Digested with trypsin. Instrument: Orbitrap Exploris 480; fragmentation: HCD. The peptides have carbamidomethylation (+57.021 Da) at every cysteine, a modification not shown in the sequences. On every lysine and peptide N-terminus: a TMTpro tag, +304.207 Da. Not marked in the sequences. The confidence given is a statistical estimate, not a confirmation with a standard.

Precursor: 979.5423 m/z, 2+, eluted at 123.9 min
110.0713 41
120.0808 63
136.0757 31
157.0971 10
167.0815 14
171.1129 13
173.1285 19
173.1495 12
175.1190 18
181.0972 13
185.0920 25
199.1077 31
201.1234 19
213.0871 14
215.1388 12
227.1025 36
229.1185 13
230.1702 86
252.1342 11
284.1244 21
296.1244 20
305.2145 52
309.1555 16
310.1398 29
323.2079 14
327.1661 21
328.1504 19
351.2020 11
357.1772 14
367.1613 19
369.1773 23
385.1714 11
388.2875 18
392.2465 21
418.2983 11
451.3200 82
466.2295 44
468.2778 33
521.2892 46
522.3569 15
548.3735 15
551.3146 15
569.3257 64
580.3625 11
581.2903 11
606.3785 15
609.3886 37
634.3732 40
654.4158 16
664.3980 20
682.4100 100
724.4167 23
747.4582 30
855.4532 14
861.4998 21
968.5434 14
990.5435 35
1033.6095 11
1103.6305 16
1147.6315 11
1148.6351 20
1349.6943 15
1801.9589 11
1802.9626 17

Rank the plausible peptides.
SELLNELMDSAK 99%

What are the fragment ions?
intact tag at 305.2145; int LNE at 357.1772; b1 at 392.2465; y1 at 451.3200; b2 at 521.2892; y2 at 522.3569; a3 at 606.3785; y3 at 609.3886; b3 at 634.3732; y4 at 724.4167; b4 at 747.4582; y5 at 855.4532; b5 at 861.4998; y6 at 968.5434; b6 at 990.5435; b7 at 1103.6305; b9 at 1349.6943